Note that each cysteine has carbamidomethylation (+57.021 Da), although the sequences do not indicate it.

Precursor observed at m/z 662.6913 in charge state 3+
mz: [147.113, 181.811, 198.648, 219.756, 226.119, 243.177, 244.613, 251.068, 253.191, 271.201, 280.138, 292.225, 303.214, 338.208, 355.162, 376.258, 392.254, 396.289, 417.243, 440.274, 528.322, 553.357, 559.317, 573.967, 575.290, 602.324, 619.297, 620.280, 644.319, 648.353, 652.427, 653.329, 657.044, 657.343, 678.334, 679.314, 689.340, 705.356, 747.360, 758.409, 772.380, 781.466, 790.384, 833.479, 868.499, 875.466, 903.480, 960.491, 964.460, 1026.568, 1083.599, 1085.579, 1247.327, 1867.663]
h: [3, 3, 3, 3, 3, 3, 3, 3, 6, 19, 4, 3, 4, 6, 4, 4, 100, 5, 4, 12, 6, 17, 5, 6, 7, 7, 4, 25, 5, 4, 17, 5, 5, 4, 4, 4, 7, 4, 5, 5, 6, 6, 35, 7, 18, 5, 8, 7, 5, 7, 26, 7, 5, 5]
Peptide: [Carbamyl]-FRLDNTLGGTSEVIHRK, probability 0.99
Modifications: carbamylation on the N-terminus | Elemental formula: C85H140N28O27 | Share of listed intensity explained: 37% | Cleavages seen: 12 of 16 | Source protein: Paired amphipathic helix protein Sin3a (SIN3A, Q96ST3) | Location: 651-667 | Stretches of unproven order: F1-D4, G9-T10
Ion assignments: 147.113 = y1, 303.214 = y2, 440.274 = y3, 553.357 = y4, 575.290 = b4, 652.427 = y5, 689.340 = b5, 772.380 = b6-H2O, 781.466 = y6, 790.384 = b6, 868.499 = y7, 903.480 = b7, 960.491 = b8, 1026.568 = y9, 1083.599 = y10

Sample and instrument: Source species: Homo sapiens. Conditions of this sample: strain: U2OS; extract: His10-SUMO-2 conjugate purification (denaturing). The proteins had been digested by trypsin. Fragmented using HCD.